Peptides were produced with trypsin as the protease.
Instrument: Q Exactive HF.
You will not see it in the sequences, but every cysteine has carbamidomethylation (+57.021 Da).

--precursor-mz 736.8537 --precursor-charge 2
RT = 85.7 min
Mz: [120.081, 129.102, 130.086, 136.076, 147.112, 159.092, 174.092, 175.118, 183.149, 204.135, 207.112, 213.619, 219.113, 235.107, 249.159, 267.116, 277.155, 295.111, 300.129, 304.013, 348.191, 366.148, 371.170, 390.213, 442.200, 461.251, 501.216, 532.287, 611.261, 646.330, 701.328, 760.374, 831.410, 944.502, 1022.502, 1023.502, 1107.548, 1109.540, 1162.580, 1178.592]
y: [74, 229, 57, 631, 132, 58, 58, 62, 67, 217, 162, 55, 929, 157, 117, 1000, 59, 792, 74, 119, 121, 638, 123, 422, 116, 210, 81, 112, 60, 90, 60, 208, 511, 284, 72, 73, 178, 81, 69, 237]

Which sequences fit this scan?
1. YMAYIANNAAWGK: 0.99

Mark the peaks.
a2	267.116
b2	295.111
b3	366.148
immonium Y	136.076
y8	831.410
y3	390.213
y9	944.502
y11	1178.592
y1-H2O	129.102
y2	204.135
y4	461.251
y7	760.374
y10	1107.548
int AY-CO	207.112
int AY	235.107
y1	147.112
int AYI	348.191
int YI-CO	249.159
y5	532.287
y6	646.330
int ANN	300.129
int YI	277.155
immonium W	159.092
y1-NH3	130.086